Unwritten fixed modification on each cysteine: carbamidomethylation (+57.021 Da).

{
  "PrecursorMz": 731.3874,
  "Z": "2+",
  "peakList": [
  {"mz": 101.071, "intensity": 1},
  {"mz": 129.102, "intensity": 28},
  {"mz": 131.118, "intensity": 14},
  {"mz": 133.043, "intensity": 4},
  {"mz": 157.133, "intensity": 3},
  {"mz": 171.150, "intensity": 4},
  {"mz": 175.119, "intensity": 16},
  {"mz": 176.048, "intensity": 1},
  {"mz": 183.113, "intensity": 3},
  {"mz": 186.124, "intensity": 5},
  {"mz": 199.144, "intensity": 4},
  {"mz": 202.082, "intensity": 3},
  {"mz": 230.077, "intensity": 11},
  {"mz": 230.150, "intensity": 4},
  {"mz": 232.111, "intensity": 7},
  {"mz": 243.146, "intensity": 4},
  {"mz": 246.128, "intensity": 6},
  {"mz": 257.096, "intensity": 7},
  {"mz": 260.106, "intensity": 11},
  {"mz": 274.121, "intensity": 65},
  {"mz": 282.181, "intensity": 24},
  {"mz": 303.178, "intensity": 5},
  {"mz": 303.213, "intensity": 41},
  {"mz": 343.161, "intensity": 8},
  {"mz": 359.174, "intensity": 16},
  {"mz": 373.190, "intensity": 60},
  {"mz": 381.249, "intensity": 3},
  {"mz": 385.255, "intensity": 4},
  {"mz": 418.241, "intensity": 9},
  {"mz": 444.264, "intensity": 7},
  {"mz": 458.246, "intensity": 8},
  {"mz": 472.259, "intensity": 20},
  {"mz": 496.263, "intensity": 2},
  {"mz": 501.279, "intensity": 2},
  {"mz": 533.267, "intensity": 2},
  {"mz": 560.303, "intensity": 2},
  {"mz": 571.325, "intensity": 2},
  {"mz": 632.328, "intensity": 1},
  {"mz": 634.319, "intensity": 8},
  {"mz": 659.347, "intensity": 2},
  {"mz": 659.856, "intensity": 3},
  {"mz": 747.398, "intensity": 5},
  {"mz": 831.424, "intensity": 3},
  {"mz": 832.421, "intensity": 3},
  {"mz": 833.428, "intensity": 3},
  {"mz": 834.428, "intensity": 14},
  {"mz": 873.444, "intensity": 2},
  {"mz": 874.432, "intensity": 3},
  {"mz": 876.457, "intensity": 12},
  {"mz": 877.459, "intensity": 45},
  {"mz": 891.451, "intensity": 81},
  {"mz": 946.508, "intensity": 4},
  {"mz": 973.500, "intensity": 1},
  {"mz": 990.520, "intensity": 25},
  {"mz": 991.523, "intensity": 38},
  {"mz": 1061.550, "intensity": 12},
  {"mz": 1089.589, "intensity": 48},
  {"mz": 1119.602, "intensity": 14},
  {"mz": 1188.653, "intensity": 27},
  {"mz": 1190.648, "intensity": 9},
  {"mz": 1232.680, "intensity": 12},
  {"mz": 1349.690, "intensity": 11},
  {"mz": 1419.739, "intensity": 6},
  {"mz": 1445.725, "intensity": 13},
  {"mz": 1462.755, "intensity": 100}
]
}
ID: ICVVVGSITDDKR, probability 0.99
PTMs: only the fixed ones
Molecular formula: C61H108N18O21S
Calculated mass: 1460.7657 Da
Share of listed intensity explained: 53%
Protein: Large ribosomal subunit protein uL15/eL18 domain-containing protein (NEMVEDRAFT_v1g236404, A7RJH9)
Residues: 79-91
Precursor neutral mass: 1460.760 Da
Order not fixed by the main ion series: I1-C2
Interpreted peaks: 891.451 y8, 274.121 b2, 373.190 b3, 1089.589 y10, 303.213 y2, 1188.653 y11, 990.520 y9, 472.259 b4, 359.174 internal CVV, 175.119 y1, 834.428 y7, 260.106 internal CV, 418.241 y3, 634.319 y5, 232.111 internal CV-CO, 444.264 a4, 246.128 a2, 747.398 y6, 133.043 immonium C(cam), 199.144 internal VV, 171.150 internal VV-CO, 874.432 y8-NH3, 571.325 b5, 533.267 y4, 873.444 y8-H2O, 973.500 y9-NH3

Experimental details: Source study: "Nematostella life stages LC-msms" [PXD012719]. The sample was taken from Nematostella vectensis. enzyme=trypsin. The measurements were made on Q Exactive. Fragments with a clear isotope pattern were recalculated as singly charged ions.